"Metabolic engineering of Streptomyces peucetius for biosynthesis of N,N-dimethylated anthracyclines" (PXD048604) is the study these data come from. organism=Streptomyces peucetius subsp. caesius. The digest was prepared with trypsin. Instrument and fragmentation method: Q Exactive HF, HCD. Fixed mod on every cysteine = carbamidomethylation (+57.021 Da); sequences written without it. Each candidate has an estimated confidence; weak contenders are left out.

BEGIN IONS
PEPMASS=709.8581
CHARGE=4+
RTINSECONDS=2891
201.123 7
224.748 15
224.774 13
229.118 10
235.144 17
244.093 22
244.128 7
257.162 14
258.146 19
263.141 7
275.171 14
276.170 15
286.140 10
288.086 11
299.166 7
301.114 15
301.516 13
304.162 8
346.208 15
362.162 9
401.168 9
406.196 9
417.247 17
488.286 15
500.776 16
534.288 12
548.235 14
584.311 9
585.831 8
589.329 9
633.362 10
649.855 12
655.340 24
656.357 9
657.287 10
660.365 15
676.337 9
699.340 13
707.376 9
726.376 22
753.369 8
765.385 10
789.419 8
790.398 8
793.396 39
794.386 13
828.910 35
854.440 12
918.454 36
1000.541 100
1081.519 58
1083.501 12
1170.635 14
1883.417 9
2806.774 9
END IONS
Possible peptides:
- GDLDFKLEYVAGDDQGLPDKATAAAQK [secure, 99%]
Formula: C124H194N32O44
Monoisotopic mass: 2835.3927 Da
Precursor mass error: +3.7 ppm
Explained intensity: 71%
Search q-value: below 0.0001
Order taken from the database: G1-L3, G12-D13, G16-L17, P18-K20, Q26-K27
Interpreted peaks: 201.123 is int. DL-CO | 229.118 is int. DL | 235.144 is int. YV-CO | 244.093 is int. DQ | 244.128 is int. DK | 257.162 is y2-H2O | 258.146 is a3 | 263.141 is int. YV | 275.171 is y2 | 276.170 is int. FK | 286.140 is b3 | 301.114 is int. DQG | 346.208 is y3 | 401.168 is b4 | 406.196 is int. LEY | 417.247 is y4 | 488.286 is y5 | 500.776 is y10++ | 534.288 is int. KLEY | 548.235 is b5 | 585.831 is y12++ | 589.329 is y6 | 649.855 is y13++ | 660.365 is y7 | 676.337 is b6 | 707.376 is y14++ | 789.419 is b7 | 793.396 is y16++ | 828.910 is y17++ | 918.454 is b8 | 1000.541 is y10 | 1081.519 is b9 | 1170.635 is y12